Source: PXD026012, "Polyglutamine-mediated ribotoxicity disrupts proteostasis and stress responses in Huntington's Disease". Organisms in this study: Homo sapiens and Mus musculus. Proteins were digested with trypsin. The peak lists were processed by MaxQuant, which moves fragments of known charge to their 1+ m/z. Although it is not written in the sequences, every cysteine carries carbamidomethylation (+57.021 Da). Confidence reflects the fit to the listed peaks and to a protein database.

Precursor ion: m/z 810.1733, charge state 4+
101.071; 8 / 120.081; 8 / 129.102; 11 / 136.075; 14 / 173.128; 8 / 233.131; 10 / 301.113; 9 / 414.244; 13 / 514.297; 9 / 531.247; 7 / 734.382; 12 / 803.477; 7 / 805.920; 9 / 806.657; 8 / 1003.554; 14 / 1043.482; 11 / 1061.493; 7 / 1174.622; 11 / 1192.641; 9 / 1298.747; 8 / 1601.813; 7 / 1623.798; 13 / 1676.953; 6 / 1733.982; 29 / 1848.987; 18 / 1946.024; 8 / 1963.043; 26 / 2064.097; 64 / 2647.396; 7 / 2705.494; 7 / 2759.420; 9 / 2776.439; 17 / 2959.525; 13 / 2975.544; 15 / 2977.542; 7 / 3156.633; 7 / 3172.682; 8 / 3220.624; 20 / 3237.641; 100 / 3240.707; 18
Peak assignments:
- y4, 414.24
- y15, 1676.95
- y16, 1733.98
- y17, 1848.99
- y18, 1963.04
- y19, 2064.10
- y28, 2977.54
- b10, 1061.49
- b10++, 531.25
- y18-NH3, 1946.02
- y28-H2O, 2959.53
- b10-H2O, 1043.48
- a2, 233.13
- precursor-NH3++++, 805.92
- precursor, 3237.64
- internal QDG, 301.11
- immonium Q, 101.07
Rank 1: M(ox)IQDGKGDVTITNDGATILKQMQVLHPAAR
Estimated probability: 0.90
Calculated monoisotopic mass: 3236.6646 Da; Error: -0.1 ppm; Order not fixed by the main ion series: M1-I2, Q3-T10, A16-H26, P27-R30